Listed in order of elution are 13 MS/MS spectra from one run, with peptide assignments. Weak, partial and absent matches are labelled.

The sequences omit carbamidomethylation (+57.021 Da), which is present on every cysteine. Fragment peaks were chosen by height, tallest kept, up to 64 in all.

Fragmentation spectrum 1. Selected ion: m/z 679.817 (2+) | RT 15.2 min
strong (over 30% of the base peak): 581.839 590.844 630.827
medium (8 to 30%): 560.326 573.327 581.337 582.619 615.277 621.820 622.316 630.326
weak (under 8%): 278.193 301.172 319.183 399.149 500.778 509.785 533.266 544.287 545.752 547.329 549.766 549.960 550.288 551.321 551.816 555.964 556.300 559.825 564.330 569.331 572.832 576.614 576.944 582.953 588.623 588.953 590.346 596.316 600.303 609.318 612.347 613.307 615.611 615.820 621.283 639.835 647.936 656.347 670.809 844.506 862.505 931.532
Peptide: S[Phospho]R[Label:13C(6)]S[Phospho]PSHTR[Label:13C(6)]PR[Label:13C(6)] (0.75); anything else (0.25)
Fragment assignments: y2+ (278.193), b3-H3PO4+ (399.149), y9-H3PO4++ (547.329), y9++ (596.316), p-H3PO4++ (630.827), p-H2O++ (670.809), y7-H2O+ (844.506), y7+ (862.505), y8-H3PO4+ (931.532)

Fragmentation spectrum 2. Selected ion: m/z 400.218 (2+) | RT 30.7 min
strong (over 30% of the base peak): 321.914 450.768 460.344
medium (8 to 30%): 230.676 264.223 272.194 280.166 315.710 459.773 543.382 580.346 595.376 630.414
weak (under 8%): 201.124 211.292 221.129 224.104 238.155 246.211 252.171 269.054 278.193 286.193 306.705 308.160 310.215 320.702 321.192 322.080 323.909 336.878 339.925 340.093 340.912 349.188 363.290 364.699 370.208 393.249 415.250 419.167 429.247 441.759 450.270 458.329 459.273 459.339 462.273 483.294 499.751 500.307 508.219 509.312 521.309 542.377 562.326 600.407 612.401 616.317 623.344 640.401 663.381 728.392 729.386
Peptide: AST[Phospho]PVLK[Label:2H(4)] (0.95)
Modified residues: phosphorylation on T3 and a SILAC label on K7
Formula: C32H55[2H]4N8O13P
Share of listed intensity explained: 33%
Taxon: Homo sapiens
Fragment assignments: y4++ (230.676), y2-H2O+ (246.211), y2+ (264.223), y5-H3PO4++ (272.194), int(PVL) (310.215), y6-H3PO4++ (315.710), b3-H2O+ (322.080), b3+ (340.093), y3+ (363.290), y6++ (364.699), y4+ (460.344), y5-H3PO4+ (543.382), y5-H2O+ (623.344), y6-H3PO4+ (630.414), y6+ (728.392)

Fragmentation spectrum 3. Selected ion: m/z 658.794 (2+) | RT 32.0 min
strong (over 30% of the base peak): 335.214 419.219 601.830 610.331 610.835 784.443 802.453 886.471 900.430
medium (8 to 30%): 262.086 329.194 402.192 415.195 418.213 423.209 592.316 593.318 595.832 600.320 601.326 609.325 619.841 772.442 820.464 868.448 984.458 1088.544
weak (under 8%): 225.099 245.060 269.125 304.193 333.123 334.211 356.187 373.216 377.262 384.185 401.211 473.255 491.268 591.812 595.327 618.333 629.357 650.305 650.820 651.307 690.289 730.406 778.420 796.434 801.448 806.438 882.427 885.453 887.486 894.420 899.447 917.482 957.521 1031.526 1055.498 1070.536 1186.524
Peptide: NM[Oxidation]APSQQS[Phospho]PVR[Label:13C(6)] (0.40); anything else (0.60)
Fragment assignments: b2-NH3+ (245.060), b2+ (262.086), b3-CH4SO+ (269.125), b3+ (333.123), y3+ (377.262), y9-H3PO4+ (957.521), y8+ (984.458), y9+ (1055.498)

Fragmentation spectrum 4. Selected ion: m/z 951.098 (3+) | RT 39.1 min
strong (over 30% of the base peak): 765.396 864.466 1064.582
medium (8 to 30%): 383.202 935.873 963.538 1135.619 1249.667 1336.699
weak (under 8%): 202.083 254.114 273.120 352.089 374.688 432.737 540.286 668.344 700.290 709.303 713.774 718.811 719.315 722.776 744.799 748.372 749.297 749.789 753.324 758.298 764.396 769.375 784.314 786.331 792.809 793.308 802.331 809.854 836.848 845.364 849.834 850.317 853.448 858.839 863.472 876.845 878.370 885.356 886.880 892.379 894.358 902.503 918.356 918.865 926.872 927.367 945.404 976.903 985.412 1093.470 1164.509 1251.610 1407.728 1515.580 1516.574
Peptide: S[Phospho]PSPGPNHTSNSSNASNATVVPQNSSAR[Label:13C(6)] (0.50); SPS[Phospho]PGPNHTSNSSNASNATVVPQNSSAR[Label:13C(6)] (0.30); anything else (0.20)
The fragments leave the site open.
Fragment assignments for the leading candidate: int(SN) (202.083), b3-H3PO4+ (254.114), int(SNA) (273.120), b3+ (352.089), y7-NH3++ (374.688), y7++ (383.202), y8++ (432.737), y5+ (540.286), y6+ (668.344), b15-H3PO4++ (709.303), b14-H2O++ (713.774), b14++ (722.776), y7-NH3+ (748.372), b15-H2O++ (749.297), b15-NH3++ (749.789), b15++ (758.298), y7+ (765.396), b16-H2O++ (792.809), b16-NH3++ (793.308), b17-H3PO4++ (809.854), b18-H3PO4++ (845.364), b17-H2O++ (849.834), b17-NH3++ (850.317), b17++ (858.839), y8+ (864.466), b18-H2O++ (885.356), b18++ (894.358), b19-H2O++ (935.873), y9+ (963.538), b20-H2O++ (985.412), y10+ (1064.582), y11+ (1135.619), y12+ (1249.667), y13+ (1336.699), y14+ (1407.728), b15+ (1515.580), b15+ isotope (1516.574)

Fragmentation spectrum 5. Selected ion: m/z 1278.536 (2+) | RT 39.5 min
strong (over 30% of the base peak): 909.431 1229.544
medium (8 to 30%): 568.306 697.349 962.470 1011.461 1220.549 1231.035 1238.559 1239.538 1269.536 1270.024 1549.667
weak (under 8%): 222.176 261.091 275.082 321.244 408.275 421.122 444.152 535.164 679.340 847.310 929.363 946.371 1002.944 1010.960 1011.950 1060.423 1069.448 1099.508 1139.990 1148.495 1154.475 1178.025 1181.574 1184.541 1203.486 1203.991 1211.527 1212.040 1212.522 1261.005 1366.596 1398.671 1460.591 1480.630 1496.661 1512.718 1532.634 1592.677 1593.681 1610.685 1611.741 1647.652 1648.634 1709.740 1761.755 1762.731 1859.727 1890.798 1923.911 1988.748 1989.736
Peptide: MECNPSQVNGSR[Label:13C(6)]NS[Phospho]PDECSVAK[Label:2H(4)] (0.98)
Modified residues: a heavy SILAC label on R12, phosphorylation on S14 and a SILAC label on K22
Formula: C89[13C]6H153[2H]4N32O42PS3
Share of listed intensity explained: 76%
Taxon: Homo sapiens
Fragment assignments: y2+ (222.176), b2+ (261.091), int(CN) (275.082), y3+ (321.244), y4+ (408.275), b3+ (421.122), b4+ (535.164), y5+ (568.306), y6-H2O+ (679.340), y6+ (697.349), b7+ (847.310), y8+ (909.431), b8-NH3+ (929.363), b8+ (946.371), y18-H3PO4++ (962.470), y18-NH3++ (1002.944), y18++ (1011.461), b9+ (1060.423), y20-H3PO4++ (1099.508), y20-NH3++ (1139.990), y20++ (1148.495), b21-H3PO4++ (1154.475), b21++ (1203.486), y21-H2O++ (1203.991), p-H3PO4++ (1229.544), p-H2O++ (1269.536), p-NH3++ (1270.024), b12+ (1366.596), y13-H3PO4+ (1398.671), b13+ (1480.630), y13+ (1496.661), y14-H3PO4+ (1512.718), b14-H3PO4+ (1549.667), y14-H2O+ (1592.677), y14-NH3+ (1593.681), y14+ (1610.685), b14+ (1647.652), y15+ (1709.740), b16-H3PO4+ (1761.755), b16+ (1859.727), b17-H3PO4+ (1890.798), y18-H3PO4+ (1923.911), b17+ (1988.748), b17+ isotope (1989.736)

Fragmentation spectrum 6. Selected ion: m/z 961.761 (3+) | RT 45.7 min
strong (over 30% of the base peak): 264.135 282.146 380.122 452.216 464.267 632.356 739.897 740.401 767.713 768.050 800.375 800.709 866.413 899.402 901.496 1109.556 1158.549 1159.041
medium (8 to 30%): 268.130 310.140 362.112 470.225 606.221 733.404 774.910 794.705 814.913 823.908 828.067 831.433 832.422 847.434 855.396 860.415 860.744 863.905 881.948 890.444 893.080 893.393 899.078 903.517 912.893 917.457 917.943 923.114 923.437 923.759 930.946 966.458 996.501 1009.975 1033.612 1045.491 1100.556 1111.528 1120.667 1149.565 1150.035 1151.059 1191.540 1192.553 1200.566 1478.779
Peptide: TS[Phospho]PTTPEASATNS[Phospho]PCTSK[Label:2H(4)]PATPAPSEK[Label:2H(4)] (0.50); TSPTT[Phospho]PEASATNS[Phospho]PCTSK[Label:2H(4)]PATPAPSEK[Label:2H(4)] (0.20); TS[Phospho]PTTPEASAT[Phospho]NSPCTSK[Label:2H(4)]PATPAPSEK[Label:2H(4)] (0.10); T[Phospho]SPTTPEASATNS[Phospho]PCTSK[Label:2H(4)]PATPAPSEK[Label:2H(4)] (0.05)
The fragments leave the site open.
Taxon: Homo sapiens
Fragment assignments for the leading candidate: b3-H3PO4+ (268.130), y4+ (464.267), b5-H3PO4+ (470.225), y6+ (632.356), y7+ (733.404), y14++ (739.897), y14++ isotope (740.401), y16-H3PO4++ (831.433), y17-H3PO4++ (881.948), y9+ (901.496), y17++ (930.946), y18++ (966.458), y20-H3PO4++ (996.501), y19++ (1009.975), y10+ (1033.612), y20++ (1045.491), y22-H3PO4++ (1109.556), y22-NH3++ (1150.035), y22++ (1158.549), y22++ isotope (1159.041), y14+ (1478.779)

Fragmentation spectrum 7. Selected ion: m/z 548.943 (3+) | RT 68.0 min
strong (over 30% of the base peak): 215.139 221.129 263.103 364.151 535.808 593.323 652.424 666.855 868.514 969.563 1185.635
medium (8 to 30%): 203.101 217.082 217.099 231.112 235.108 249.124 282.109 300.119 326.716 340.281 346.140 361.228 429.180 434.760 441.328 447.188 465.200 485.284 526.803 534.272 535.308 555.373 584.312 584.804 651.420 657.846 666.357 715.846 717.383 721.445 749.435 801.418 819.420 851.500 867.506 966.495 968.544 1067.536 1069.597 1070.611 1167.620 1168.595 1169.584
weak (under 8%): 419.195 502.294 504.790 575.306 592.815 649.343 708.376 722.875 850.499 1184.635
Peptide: LTFDTTFS[Phospho]PNTGK[Label:2H(4)]K[Label:2H(4)] (0.99)
Modified residues: phosphorylation on S8, a SILAC label on K13 and a SILAC label on K14
Formula: C70H102[2H]8N17O26P
Share of listed intensity explained: 79%
Taxon: Homo sapiens
Fragment assignments: int(TT) (203.101), b2+ (215.139), int(DT) (217.082), int(TF-CO) (221.129), int(TF-H2O) (231.112), int(FD-CO) (235.108), int(TF) (249.124), int(FD) (263.103), y6++ (326.716), y3+ (340.281), int(TFD-H2O) (346.140), y7-H3PO4++ (361.228), int(TFD) (364.151), y8-H3PO4++ (434.760), y4+ (441.328), int(TFDT) (465.200), y9-H3PO4++ (485.284), int(PNTGK[Label:2H(4)]) (502.294), y9++ (534.272), y10-H3PO4++ (535.808), y5+ (555.373), y10++ (584.804), y11-H3PO4++ (593.323), y6+ (652.424), y12-H3PO4++ (666.855), y12++ (715.846), y13-H3PO4++ (717.383), y7-H3PO4+ (721.445), y7-H2O+ (801.418), y7+ (819.420), y8-H3PO4+ (868.514), y8+ (966.495), y9-H3PO4+ (969.563), y9+ (1067.536), y10-H3PO4+ (1070.611), y10+ (1168.595), y11-H3PO4+ (1185.635)

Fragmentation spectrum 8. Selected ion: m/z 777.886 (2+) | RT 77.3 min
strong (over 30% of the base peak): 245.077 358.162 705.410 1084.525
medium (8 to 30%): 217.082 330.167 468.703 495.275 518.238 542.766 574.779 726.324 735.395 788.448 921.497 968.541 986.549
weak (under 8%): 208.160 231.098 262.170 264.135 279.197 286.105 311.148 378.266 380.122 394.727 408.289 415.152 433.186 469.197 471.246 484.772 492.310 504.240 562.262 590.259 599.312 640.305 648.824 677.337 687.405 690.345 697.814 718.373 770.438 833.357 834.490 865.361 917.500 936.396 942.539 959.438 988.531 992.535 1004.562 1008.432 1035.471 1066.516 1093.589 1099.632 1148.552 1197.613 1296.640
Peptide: DEILPTT[Phospho]PISEQK[Label:2H(4)] (0.99)
Modified residues: phosphorylation on T7 and a SILAC label on K13
Formula: C64H104[2H]4N15O27P
Share of listed intensity explained: 63%
Taxon: Homo sapiens
Fragment assignments: a2+ (217.082), b2+ (245.077), y2-NH3+ (262.170), y2+ (279.197), a3+ (330.167), b3+ (358.162), int(PTT[Phospho]) (380.122), y7-H3PO4++ (394.727), b4+ (471.246), y4+ (495.275), y9++ (542.766), int(PTT[Phospho]PI) (590.259), y10++ (599.312), y6-H2O+ (687.405), y6+ (705.410), y7-H3PO4+ (788.448), y9-H3PO4+ (986.549), y9-H2O+ (1066.516), y9+ (1084.525), y10-H3PO4+ (1099.632), y10+ (1197.613)

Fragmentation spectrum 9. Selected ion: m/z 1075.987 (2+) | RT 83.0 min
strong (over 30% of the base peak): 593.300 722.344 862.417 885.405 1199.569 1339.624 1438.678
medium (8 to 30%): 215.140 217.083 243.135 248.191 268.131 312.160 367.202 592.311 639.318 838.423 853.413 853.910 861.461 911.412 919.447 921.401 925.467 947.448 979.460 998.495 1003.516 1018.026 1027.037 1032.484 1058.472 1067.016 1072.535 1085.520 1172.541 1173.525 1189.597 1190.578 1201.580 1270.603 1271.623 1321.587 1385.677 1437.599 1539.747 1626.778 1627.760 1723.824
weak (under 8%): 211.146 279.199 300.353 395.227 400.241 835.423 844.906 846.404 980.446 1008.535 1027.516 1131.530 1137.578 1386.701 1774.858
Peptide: ESLPSTVS[Phospho]ANSLYEPEGER[Label:13C(6)] (0.99)
Modified residues: phosphorylation on S8 and a heavy SILAC label on R19
Formula: C81[13C]6H138N23O38P
Share of listed intensity explained: 54%
Taxon: Homo sapiens
Fragment assignments: int(LP) (211.146), b2+ (217.083), b3-H2O+ (312.160), y3+ (367.202), y5+ (593.300), y6+ (722.344), y16-H3PO4++ (862.417), y7+ (885.405), y16++ (911.412), y8+ (998.495), y9+ (1085.520), y10+ (1199.569), y11+ (1270.603), y12-H3PO4+ (1339.624), y12+ (1437.599), y13-H3PO4+ (1438.678), y14-H3PO4+ (1539.747), y15-H3PO4+ (1626.778), y16-H3PO4+ (1723.824)

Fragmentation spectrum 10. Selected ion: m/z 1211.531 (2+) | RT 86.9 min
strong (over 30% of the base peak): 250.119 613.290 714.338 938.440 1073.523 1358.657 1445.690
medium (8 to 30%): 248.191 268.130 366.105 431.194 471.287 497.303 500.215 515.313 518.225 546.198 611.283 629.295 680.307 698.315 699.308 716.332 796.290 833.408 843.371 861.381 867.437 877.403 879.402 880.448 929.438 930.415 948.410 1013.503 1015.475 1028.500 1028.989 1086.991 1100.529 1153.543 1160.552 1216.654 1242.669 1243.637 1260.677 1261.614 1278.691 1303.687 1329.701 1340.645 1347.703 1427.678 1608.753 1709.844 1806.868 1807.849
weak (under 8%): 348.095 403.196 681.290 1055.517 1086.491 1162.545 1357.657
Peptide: YSPTS[Phospho]PTYSPTSPVYTPTS[Phospho]PK[Label:2H(4)] (0.80); YSPTS[Phospho]PTYSPTSPVYTPT[Phospho]SPK[Label:2H(4)] (0.05); YS[Phospho]PTSPTYSPTSPVYTPTS[Phospho]PK[Label:2H(4)] (0.05)
The fragments leave the site open.
Taxon: Homo sapiens
Fragment assignments for the leading candidate: y2+ (248.191), int(PTS[Phospho]-H2O) (348.095), int(PTS[Phospho]) (366.105), b4-H2O+ (431.194), y5-H3PO4+ (515.313), b5-H3PO4+ (518.225), y5+ (613.290), y6+ (714.338), b7-H3PO4+ (716.332), b7-H2O+ (796.290), y7+ (877.403), y17-H3PO4++ (938.440), y9-H2O+ (1055.517), y9+ (1073.523), y10+ (1160.552), p-H3PO4++ (1162.545), y12-H3PO4+ (1260.677), y11+ (1261.614), y12-H2O+ (1340.645), y13-H3PO4+ (1347.703), y12+ (1358.657), y13-H2O+ (1427.678), y13+ (1445.690), y14+ (1608.753), y16+ (1806.868)

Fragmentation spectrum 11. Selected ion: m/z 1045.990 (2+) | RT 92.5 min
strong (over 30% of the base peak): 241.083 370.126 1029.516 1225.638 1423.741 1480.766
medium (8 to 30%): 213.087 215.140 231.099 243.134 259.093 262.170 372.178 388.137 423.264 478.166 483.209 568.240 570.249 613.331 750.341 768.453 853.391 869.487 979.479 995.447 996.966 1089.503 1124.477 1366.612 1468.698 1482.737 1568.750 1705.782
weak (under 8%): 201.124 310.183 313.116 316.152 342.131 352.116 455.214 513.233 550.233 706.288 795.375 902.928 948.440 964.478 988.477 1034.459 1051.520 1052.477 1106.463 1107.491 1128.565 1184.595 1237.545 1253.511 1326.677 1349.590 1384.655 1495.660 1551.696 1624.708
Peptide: TVDS[Phospho]QGPTPVCTPTFLER[Label:13C(6)] (0.90)
Modified residues: phosphorylation on S4 and a heavy SILAC label on R18
Formula: C80[13C]6H138N23O33PS
Share of listed intensity explained: 37%
Taxon: Homo sapiens
Fragment assignments: b2+ (201.124), y2+ (310.183), b3+ (316.152), y3+ (423.264), b5-H3PO4+ (513.233), b6-H3PO4+ (570.249), y10++ (613.331), y7+ (869.487), b10-H3PO4+ (964.478), y8+ (1029.516), y10+ (1225.638), y11+ (1326.677), y12+ (1423.741), y13+ (1480.766)

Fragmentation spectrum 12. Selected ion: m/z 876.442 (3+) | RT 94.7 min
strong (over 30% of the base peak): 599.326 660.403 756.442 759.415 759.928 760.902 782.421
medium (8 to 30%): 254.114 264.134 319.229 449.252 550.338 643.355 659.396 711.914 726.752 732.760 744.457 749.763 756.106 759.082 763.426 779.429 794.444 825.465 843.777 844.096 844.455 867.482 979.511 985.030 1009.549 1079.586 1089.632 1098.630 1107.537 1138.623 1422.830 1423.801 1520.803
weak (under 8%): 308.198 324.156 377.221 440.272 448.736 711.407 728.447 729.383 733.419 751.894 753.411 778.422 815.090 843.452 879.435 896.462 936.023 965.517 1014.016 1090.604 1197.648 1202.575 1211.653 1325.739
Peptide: S[Phospho]PSPPLPTHIPPEPPR[Label:13C(6)]T[Phospho]PPFPAK[Label:2H(4)] (0.75); SPS[Phospho]PPLPTHIPPEPPR[Label:13C(6)]T[Phospho]PPFPAK[Label:2H(4)] (0.15)
The fragments leave the site open.
Taxon: Homo sapiens
Fragment assignments for the leading candidate: b3-H3PO4+ (254.114), int(PPL) (308.198), y3+ (319.229), int(PPE) (324.156), b9-H3PO4++ (448.736), int(LPTH) (449.252), y10-H3PO4++ (550.338), y10++ (599.326), int(PPLPTH) (643.355), y6+ (660.403), y13-H3PO4++ (711.914), y13-H2O++ (751.894), b8-H3PO4+ (759.415), y13++ (760.902), p-H3PO4+++ (843.777), b9-H3PO4+ (896.462), y17-H3PO4++ (936.023), y17++ (985.030), b10-H3PO4+ (1009.549), y20-H3PO4++ (1089.632), b10+ (1107.537), y20++ (1138.623), y10+ (1197.648), y13-H3PO4+ (1422.830), y13+ (1520.803)

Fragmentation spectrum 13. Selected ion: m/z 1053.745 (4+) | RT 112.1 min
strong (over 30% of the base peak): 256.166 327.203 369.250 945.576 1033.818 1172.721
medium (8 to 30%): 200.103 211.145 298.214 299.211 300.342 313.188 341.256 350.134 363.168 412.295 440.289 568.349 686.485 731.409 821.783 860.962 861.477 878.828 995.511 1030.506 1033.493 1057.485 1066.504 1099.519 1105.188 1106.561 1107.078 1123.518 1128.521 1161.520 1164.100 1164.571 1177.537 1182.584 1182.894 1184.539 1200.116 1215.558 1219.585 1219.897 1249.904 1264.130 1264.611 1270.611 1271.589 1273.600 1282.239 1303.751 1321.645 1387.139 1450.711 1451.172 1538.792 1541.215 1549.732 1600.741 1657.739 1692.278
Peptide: AALLAQYADVT[Phospho]DEEDEADEK[Label:2H(4)]DDSGATTMNIGSDK[Label:2H(4)]LLFR[Label:13C(6)] (0.85); anything else (0.15)
Modified residues: phosphorylation on T11, a SILAC label on K20, a SILAC label on K34 and a heavy SILAC label on R38
Formula: C167[13C]6H266[2H]8N45O72PS
Share of listed intensity explained: 43%
Taxon: Homo sapiens
Fragment assignments: b3+ (256.166), int(ALL) (298.214), int(LAQ) (313.188), a4+ (341.256), int(YAD) (350.134), int(AQY) (363.168), b4+ (369.250), a5+ (412.295), b5+ (440.289), b6+ (568.349), y5+ (686.485), b7+ (731.409), y16++ (860.962), y8+ (945.576), y20++ (1106.561), y21++ (1164.100), y10+ (1172.721), y32+++ (1215.558), y23++ (1264.130), y11+ (1303.751), y24++ (1321.645), y26++ (1450.711), y28-H3PO4++ (1549.732), y31-H3PO4++ (1692.278)

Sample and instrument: The specimen is from Homo sapiens. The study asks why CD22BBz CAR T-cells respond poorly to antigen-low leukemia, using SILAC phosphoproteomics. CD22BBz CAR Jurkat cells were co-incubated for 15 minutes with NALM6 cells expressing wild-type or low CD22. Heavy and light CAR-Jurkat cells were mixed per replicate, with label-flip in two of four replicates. Recorded for this sample: strain: Jurkat (CD22BBz CAR clone) co-incubated with NALM6; material: cells; time: 15 min co-incubation; extract: phosphopeptides (TiO2 and Fe-NTA enrichment); fraction: high pH fraction 11. Proteolysis: trypsin. The fragmentation method was HCD, and the measurements were made on Q Exactive HF-X.